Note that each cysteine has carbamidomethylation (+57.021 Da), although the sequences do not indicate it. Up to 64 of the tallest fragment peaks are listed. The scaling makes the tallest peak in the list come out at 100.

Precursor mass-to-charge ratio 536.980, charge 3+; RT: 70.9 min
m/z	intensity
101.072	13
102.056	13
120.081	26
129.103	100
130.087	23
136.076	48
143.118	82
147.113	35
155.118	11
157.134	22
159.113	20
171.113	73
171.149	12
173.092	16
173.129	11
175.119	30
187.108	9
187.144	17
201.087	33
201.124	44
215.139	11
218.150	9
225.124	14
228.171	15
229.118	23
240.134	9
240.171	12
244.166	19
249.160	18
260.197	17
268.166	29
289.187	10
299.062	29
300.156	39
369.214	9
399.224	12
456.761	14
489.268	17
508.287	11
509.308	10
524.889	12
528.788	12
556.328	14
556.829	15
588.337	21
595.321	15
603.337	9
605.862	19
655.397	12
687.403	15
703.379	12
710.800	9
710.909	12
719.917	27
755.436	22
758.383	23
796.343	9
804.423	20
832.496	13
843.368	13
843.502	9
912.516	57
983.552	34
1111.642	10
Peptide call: VAEVVKAPQVVAEAAK (confident, 99%)
Bonds covered: 13 of 15
From protein: H/ACA ribonucleoprotein complex subunit DKC1 (DKC1, O60832)
Protein positions: 428-443
Species: Homo sapiens
Neutral mass: 1607.918 Da
Annotation:
  101.072 imm(Q)
  102.056 imm(E)
  129.103 y1-H2O+
  130.087 y1-NH3+
  143.118 a2+
  147.113 y1+
  171.113 b2+
  173.092 int AE-CO
  201.087 int AE
  201.124 y2-NH3+
  218.150 y2+
  228.171 int VK
  229.118 int EV
  289.187 y3+
  300.156 b3+
  399.224 b4+
  456.761 y9++
  489.268 y5+
  556.328 y11++
  556.829 y11++ M+1
  588.337 y6+
  605.862 y12++
  655.397 y13++
  687.403 y7+
  710.909 y14-H2O++
  719.917 y14++
  755.436 y15++
  912.516 y9+
  983.552 y10+
  1111.642 y11+

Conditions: The biological material was derived from Homo sapiens. The sample: strain: K562; material: nuclear fraction; extract: total protein; method: nanoLC-MS/MS Q Exactive Plus, data-dependent. Fragmentation = HCD.